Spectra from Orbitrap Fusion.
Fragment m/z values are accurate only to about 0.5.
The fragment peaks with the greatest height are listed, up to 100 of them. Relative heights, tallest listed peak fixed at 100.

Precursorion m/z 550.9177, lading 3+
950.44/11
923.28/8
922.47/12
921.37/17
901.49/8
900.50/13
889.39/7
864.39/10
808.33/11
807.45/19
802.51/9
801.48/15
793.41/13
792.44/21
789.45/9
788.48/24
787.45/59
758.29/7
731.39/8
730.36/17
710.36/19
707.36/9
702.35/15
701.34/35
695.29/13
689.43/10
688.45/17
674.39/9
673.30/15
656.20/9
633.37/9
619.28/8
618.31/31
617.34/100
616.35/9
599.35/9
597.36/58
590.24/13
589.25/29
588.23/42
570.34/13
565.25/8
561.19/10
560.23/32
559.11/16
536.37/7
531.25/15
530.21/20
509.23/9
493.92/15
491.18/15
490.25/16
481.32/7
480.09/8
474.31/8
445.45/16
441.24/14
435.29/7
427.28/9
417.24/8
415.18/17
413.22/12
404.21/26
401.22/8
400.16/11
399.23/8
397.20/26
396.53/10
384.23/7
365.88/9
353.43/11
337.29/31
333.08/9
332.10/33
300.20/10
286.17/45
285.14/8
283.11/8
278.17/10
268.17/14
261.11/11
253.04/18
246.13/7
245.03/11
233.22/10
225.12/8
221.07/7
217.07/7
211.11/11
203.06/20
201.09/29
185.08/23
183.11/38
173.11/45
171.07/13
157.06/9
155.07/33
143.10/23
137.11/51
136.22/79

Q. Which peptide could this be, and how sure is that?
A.
* GMDHFLYGLSDEMK[+8.0142], 0.99

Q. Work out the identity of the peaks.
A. 136.22 [Y immonium], 155.07 [y1+], 171.07 [b2-H2O+], 221.07 [b4++], 268.17 [y2-H2O+], 286.17 [y2+], 365.88 [y6++], 397.20 [y3-H2O+], 415.18 [y3+], 441.24 [b4+], 530.21 [y4+], 588.23 [b5+], 617.34 [y5+], 618.31 [y5+ 13C], 673.30 [a6+], 701.34 [b6+], 702.35 [b6+ 13C], 730.36 [y6+], 731.39 [y6+ 13C], 787.45 [y7+], 788.48 [y7+ 13C], 864.39 [b7+], 921.37 [b8+], 922.47 [b8+ 13C], 950.44 [y8+]

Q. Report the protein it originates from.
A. Presequence protease, mitochondrial (PITRM1, Q5JRX3), residues 973 to 986.

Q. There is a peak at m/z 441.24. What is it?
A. The peak at m/z 441.24 is b4+: the first 4 residues (GMDH), charge 1+.

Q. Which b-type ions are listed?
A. b4, b5, b6, b7 and b8.